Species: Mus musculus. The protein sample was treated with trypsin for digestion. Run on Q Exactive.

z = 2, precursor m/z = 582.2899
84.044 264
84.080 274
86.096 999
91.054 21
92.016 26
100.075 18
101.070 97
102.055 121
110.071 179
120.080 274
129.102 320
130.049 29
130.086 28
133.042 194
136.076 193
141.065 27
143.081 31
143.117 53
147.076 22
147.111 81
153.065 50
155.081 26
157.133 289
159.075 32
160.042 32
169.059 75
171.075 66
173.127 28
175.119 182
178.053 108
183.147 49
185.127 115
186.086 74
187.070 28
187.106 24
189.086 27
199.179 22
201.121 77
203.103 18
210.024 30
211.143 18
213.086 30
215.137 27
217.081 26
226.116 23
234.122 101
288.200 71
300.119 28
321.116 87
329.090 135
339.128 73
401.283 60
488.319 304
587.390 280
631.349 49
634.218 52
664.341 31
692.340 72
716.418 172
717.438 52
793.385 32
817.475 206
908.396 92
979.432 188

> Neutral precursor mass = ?
1162.565 Da [(m/z − 1.00728) × 2].

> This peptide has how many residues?
Length: 10 residues.

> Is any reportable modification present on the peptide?
Yes, as follows: carbamidomethylation on C3.

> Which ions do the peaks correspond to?
84.044,E-18 immonium
86.096,L/I immonium
102.055,a_1
133.042,C(cam) immonium
159.075,a_2
169.059,b_2-18
175.119,y_1
187.070,b_2
288.200,y_2
329.090,b_3-18
401.283,y_3
488.319,y_4
587.390,y_5
716.418,y_6
817.475,y_7

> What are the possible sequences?
EGC(+57.02)TEVSLLR
Conf.: 99%